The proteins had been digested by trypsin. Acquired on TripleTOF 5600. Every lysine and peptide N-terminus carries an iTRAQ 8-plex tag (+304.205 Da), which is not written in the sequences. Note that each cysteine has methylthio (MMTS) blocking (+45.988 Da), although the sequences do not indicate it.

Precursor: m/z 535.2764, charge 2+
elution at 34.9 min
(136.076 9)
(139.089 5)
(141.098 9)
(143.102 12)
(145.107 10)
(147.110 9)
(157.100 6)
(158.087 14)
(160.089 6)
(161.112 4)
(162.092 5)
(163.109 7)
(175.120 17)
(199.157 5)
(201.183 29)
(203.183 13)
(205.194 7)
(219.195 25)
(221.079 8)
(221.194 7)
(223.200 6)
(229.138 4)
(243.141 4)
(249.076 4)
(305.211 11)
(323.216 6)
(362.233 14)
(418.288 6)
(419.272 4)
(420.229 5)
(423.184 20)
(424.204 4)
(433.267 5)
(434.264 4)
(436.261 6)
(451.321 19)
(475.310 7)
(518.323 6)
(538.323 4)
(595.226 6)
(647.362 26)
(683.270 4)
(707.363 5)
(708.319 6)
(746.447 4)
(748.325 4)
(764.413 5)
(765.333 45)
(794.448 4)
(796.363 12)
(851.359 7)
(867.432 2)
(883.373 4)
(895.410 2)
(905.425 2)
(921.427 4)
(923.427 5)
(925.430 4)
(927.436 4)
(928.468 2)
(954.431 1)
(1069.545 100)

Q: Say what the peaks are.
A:
| m/z | ion |
|---|---|
| 175.120 | y1 |
| 423.184 | y3 |
| 595.226 | y5 |
| 708.319 | y6 |
| 362.233 | b1 |
| 475.310 | b2 |
| 647.362 | b4 |
| 796.363 | b5 |
| 1069.545 | p |
| 305.211 | cleaved tag |

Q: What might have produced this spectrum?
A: GIGDCVR
ID confidence: strong

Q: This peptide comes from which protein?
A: Tricarboxylate transport protein, mitochondrial (SLC25A1, P53007), residues 66 to 72.

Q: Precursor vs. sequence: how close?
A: With a calculated m/z of 535.2754, the error comes to +1.8 ppm.

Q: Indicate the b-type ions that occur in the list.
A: b1, b2, b4 and b5.